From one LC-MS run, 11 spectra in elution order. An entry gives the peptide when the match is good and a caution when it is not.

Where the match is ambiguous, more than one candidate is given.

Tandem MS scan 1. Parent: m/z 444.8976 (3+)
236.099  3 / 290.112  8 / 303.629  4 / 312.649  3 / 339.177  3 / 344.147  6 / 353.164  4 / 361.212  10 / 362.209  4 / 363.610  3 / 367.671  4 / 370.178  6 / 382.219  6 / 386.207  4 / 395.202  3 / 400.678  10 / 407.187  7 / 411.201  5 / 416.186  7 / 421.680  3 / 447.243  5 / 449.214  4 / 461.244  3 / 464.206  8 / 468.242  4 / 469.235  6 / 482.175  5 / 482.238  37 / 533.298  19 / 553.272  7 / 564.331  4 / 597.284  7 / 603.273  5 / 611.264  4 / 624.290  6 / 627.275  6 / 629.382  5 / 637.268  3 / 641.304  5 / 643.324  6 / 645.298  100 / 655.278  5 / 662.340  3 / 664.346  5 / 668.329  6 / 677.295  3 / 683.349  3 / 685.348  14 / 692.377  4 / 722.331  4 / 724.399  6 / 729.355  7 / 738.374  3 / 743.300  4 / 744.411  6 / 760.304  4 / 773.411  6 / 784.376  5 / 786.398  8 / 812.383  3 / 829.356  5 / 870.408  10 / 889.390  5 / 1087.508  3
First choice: AKDATQNAATDVK (highly likely)
Theoretical neutral mass: 1331.6681 Da
Error: +2.1 ppm
Bonds covered: 5 of 12
Protein's organism: Flavobacterium johnsoniae
Annotated peaks:
361.212,y(3)
533.298,y(5)
386.207,b(4)
729.355,b(7)
1087.508,b(11)

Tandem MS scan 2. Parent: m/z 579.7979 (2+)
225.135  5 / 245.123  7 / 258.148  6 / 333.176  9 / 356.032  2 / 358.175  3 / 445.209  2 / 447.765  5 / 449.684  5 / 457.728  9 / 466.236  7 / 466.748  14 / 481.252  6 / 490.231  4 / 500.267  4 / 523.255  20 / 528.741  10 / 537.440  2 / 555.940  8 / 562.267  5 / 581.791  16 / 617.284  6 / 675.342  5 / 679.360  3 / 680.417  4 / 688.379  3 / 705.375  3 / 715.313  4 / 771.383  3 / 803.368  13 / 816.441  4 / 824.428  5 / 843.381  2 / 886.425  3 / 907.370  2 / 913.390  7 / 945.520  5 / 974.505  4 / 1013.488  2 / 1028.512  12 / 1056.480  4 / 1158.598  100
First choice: LNKDAHFEGK (almost certain)
Theoretical neutral mass: 1157.5829 Da
Error: -1.4 ppm
Bonds covered: 5 of 9
Protein's organism: Flavobacterium johnsoniae
Annotated peaks:
333.176,y(3)
803.368,y(7)
466.236,y(8)^2
523.255,y(9)^2
679.360,b(6)
457.728,y(8)-NH3^2

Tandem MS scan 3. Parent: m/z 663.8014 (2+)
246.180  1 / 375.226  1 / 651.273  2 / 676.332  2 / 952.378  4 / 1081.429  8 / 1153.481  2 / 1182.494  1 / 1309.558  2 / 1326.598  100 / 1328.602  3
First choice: YSREDWDEVK (highly likely)
Theoretical neutral mass: 1325.5888 Da
Error: -0.4 ppm
Bonds covered: 3 of 9
Annotated peaks:
246.180,y(2)
375.226,y(3)
676.332,y(5)
651.273,b(5)
952.378,b(7)
1081.429,b(8)
1326.598,precursor

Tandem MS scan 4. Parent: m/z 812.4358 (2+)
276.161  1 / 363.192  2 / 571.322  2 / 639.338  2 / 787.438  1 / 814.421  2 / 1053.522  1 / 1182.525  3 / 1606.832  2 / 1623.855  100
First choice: KISIETNAQYISEK (about even)
Annotated peaks:
363.192,y(3)
639.338,y(5)
1053.522,y(9)
1623.855,precursor

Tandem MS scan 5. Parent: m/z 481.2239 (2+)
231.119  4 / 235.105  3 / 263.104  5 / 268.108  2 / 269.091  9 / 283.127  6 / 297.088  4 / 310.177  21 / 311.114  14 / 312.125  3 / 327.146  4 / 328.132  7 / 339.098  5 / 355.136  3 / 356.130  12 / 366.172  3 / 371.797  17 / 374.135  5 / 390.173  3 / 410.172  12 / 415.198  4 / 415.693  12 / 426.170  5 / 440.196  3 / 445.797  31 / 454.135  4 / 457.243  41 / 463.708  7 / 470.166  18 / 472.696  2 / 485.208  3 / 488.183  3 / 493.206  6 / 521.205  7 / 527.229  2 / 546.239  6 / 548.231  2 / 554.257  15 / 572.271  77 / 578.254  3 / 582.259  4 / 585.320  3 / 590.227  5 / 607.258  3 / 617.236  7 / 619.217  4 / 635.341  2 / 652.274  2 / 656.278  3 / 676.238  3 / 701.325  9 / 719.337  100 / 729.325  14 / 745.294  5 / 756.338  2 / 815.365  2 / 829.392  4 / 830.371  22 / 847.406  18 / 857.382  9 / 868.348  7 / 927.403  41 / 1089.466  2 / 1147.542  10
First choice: NQFDFYK (almost certain)
Theoretical neutral mass: 960.4341 Da
Error: -0.9 ppm
Bonds covered: 5 of 6
Protein's organism: Flavobacterium johnsoniae
Annotated peaks:
310.177,y(2)
457.243,y(3)
572.271,y(4)
719.337,y(5)
847.406,y(6)
390.173,b(3)
652.274,b(5)
554.257,y(4)-H2O
701.325,y(5)-H2O
829.392,y(6)-H2O
830.371,y(6)-NH3
415.198,y(6)-H2O^2
415.693,y(6)-NH3^2
488.183,b(4)-NH3
263.104,internal FD
410.172,internal FDF

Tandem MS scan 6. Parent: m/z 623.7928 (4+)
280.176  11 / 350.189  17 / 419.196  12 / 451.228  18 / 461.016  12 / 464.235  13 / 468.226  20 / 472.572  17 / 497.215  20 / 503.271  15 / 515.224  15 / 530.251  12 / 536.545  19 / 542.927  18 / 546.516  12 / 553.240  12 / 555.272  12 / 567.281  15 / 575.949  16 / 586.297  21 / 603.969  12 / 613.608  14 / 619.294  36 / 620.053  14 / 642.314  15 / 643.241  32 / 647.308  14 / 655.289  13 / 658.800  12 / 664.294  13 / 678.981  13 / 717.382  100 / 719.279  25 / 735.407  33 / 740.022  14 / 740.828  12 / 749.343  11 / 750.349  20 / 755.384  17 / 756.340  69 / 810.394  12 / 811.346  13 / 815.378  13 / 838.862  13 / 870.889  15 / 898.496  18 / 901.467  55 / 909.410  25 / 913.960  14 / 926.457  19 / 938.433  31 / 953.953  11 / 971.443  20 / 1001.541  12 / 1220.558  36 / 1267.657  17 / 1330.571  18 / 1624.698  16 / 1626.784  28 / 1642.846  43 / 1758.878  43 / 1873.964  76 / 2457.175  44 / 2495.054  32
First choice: QFFENALNDEHFVPSPEKSEK (about even)
Annotated peaks:
717.382,y(6)
901.467,y(8)
451.228,y(8)^2
913.960,y(16)^2
350.189,y(6)-H2O^2
1267.657,y(11)-NH3
756.340,y(13)-NH3^2
664.294,b(11)-H2O^2
619.294,precursor-H2O^4

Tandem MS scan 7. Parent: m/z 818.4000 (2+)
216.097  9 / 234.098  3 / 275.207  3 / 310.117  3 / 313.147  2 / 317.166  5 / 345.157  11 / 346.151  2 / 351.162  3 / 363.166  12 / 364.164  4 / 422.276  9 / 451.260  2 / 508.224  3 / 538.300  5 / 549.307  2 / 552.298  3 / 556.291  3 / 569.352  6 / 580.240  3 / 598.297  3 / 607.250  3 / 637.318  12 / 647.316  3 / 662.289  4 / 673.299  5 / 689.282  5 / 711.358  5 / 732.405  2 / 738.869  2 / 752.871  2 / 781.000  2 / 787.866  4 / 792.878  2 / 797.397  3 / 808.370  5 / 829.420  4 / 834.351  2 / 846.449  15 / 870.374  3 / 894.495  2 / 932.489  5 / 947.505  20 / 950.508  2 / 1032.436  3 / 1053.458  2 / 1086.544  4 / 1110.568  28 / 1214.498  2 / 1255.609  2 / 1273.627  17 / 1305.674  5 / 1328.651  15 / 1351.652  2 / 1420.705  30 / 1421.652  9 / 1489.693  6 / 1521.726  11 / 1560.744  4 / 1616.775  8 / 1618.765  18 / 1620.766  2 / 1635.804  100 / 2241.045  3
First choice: NTFYYTNYFFKK (almost certain)
Theoretical neutral mass: 1634.7769 Da
Error: +5.2 ppm
Bonds covered: 11 of 11
Annotated peaks:
275.207,y(2)
422.276,y(3)
569.352,y(4)
732.405,y(5)
846.449,y(6)
947.505,y(7)
1110.568,y(8)
1273.627,y(9)
637.318,y(9)^2
1420.705,y(10)
1521.726,y(11)
216.097,b(2)
363.166,b(3)
689.282,b(5)
1214.498,b(9)
1489.693,b(11)
829.420,y(6)-NH3
1255.609,y(9)-H2O
752.871,y(11)-NH3^2
345.157,b(3)-H2O
508.224,b(4)-H2O

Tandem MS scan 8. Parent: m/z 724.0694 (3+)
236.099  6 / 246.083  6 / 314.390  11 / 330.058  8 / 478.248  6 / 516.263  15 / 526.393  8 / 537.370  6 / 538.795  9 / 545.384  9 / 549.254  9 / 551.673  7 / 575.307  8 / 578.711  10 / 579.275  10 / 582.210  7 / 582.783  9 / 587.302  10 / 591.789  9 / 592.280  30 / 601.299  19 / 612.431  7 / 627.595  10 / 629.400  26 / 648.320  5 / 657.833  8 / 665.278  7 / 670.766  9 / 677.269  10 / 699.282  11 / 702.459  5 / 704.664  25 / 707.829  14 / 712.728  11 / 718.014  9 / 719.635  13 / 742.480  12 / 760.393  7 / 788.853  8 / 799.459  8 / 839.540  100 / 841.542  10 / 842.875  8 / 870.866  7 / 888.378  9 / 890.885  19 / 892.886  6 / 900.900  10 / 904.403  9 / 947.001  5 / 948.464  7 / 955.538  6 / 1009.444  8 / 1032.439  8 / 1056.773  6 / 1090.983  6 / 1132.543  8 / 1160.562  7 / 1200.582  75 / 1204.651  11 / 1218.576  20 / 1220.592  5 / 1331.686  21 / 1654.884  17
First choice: EIDGGKETVSTTLPLIIGAQK (highly likely)
Theoretical neutral mass: 2169.1893 Da
Error: -1.3 ppm
Bonds covered: 5 of 20
Protein's organism: Flavobacterium johnsoniae
Annotated peaks:
629.400,y(6)
742.480,y(7)
839.540,y(8)
1218.576,b(12)
1331.686,b(13)
1654.884,b(16)
955.538,y(19)-H2O^2
1200.582,b(12)-H2O
657.833,b(13)-NH3^2

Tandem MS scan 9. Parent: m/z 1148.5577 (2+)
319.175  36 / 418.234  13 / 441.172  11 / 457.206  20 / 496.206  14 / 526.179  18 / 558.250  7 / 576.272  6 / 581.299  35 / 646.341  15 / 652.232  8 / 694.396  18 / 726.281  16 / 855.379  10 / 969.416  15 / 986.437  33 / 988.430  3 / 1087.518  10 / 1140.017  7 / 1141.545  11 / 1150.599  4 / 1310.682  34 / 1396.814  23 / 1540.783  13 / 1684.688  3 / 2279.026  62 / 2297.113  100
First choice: VNENTEADLPENYILYVGSR (highly likely)
Theoretical neutral mass: 2295.1019 Da
Error: -0.5 ppm
Bonds covered: 7 of 19
Protein's organism: Flavobacterium johnsoniae
Annotated peaks:
319.175,y(3)
418.234,y(4)
581.299,y(5)
694.396,y(6)
1310.682,y(11)
457.206,b(4)
558.250,b(5)
986.437,b(9)
969.416,b(9)-NH3

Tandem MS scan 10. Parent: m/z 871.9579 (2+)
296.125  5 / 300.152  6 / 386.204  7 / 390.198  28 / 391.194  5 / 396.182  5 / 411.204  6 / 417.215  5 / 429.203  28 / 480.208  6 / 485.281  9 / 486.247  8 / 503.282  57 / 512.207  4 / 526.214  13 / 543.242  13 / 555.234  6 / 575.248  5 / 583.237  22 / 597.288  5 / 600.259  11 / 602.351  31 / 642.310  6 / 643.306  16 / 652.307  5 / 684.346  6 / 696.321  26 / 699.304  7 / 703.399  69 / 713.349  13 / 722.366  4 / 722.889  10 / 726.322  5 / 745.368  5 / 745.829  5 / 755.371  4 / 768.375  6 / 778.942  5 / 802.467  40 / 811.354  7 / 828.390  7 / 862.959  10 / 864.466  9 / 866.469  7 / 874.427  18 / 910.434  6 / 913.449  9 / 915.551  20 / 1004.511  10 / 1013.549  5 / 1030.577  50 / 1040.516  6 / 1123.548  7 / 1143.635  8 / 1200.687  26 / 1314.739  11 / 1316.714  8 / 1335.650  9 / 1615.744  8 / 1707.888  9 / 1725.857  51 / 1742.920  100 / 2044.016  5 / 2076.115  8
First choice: ADLENGLDIVTVLNEK (almost certain)
Theoretical neutral mass: 1741.9098 Da
Error: -4.9 ppm
Bonds covered: 12 of 15
Protein's organism: Flavobacterium johnsoniae
Annotated peaks:
390.198,y(3)
503.282,y(4)
602.351,y(5)
703.399,y(6)
802.467,y(7)
915.551,y(8)
1030.577,y(9)
1200.687,y(11)
1314.739,y(12)
778.942,y(14)^2
300.152,b(3)
429.203,b(4)
543.242,b(5)
600.259,b(6)
713.349,b(7)
1040.516,b(10)
1013.549,y(9)-NH3
526.214,b(5)-NH3
583.237,b(6)-NH3
696.321,b(7)-NH3
811.354,b(8)-NH3
1123.548,b(11)-H2O
862.959,precursor-H2O^2
1742.920,precursor

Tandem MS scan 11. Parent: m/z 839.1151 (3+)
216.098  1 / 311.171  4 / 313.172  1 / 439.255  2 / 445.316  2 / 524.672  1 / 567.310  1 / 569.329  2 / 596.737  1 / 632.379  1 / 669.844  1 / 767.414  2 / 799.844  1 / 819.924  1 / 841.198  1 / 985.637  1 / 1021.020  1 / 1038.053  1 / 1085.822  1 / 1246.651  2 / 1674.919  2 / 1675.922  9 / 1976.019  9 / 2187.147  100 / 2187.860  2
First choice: NTIPIIDNYEELDLLQGEIKGK (about even)
Annotated peaks:
445.316,y(4)
2187.147,y(19)
767.414,y(20)^3
216.098,b(2)
311.171,b(3)-H2O
439.255,internal PIID

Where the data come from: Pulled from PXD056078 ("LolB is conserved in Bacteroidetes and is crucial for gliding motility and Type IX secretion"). This sample is of Flavobacterium johnsoniae origin. The protease here was trypsin. The instrument in this experiment was timsTOF Pro.